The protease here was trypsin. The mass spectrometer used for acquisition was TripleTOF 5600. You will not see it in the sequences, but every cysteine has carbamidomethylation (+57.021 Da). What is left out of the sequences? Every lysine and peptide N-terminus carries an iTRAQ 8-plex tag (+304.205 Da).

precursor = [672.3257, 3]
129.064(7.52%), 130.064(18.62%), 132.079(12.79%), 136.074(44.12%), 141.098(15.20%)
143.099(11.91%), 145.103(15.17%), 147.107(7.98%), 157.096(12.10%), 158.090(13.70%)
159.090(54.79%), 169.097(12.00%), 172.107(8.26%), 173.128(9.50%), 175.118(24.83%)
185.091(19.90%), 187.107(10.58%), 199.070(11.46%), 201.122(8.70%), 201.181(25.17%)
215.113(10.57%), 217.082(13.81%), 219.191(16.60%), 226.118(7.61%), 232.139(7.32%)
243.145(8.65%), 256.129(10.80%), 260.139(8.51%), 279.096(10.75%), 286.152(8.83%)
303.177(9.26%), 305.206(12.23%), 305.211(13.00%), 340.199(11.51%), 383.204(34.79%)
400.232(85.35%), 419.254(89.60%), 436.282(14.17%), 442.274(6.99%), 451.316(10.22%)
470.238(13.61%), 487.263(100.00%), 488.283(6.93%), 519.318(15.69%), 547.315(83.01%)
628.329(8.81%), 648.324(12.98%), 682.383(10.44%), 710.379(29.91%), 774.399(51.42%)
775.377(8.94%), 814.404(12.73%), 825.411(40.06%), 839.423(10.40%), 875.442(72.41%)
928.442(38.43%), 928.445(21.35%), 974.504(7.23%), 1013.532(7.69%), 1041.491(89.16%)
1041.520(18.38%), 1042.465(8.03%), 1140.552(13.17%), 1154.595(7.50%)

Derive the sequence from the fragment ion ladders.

With a charge of 3+, the precursor at m/z 672.3257 amounts to 2013.955 Da as a neutral molecule.

Beginning at water plus a proton (19.018), read the y ions from the C-terminus:
y1 175.118: +156.100 = R
y2 232.139: +57.021 = G
y3 303.177: +71.038 = A
y4 400.232: +97.055 = P
y5 487.263: +87.031 = S
y7 774.399: +287.136 = a gap (could be M + R, or T + W, in either order)
y8 875.442: +101.043 = T
y9 974.504: +99.062 = V
End of the y ladder to MH+: 1040.46 = an unresolved gap

b series, N-terminal end first, starting from the mass of a proton (1.007):
b1 419.254: +418.247 = N with the terminal +304.21
b2 547.315: +128.061 = Q
b3 710.379: +163.064 = Y
b4 825.411: +115.032 = D
b6 1041.491: +216.080 = a gap (could be D + T, or E + S, in either order)
b7 1140.552: +99.061 = V

Partial sequence: NQYD[216.080]VT[287.136]SPAGR.

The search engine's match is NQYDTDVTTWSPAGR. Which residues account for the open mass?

Gap 216.080 -> TD (216.075)
Gap 287.136 -> TW (287.127)
The whole peptide comes to 2013.970 Da, against 2013.955 measured.

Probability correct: 0.99
Fragment ions: {"y1": 175.118, "y2": 232.139, "y3": 303.177, "y4": 400.232, "y5": 487.263, "y7": 774.399, "y8": 875.442, "y9": 974.504, "b1": 419.254, "b2": 547.315, "b3": 710.379, "b4": 825.411, "b6": 1041.491, "b7": 1140.552, "y1-NH3": 158.090, "y2-NH3": 215.113, "y3-NH3": 286.152, "y4-NH3": 383.204, "y5-NH3": 470.238, "a2": 519.318, "a3": 682.383, "int(SP-CO)": 157.096, "int(PA)": 169.097, "int(VT-CO)": 173.128, "int(SP)": 185.091, "int(DT-H2O)": 199.070, "int(VT)": 201.122, "int(DT)": 217.082, "int(PAG)": 226.118, "int(SPA)": 256.129, "int(YD)": 279.096, "immonium Y": 136.074, "immonium W": 159.090, "cleaved tag": 305.211}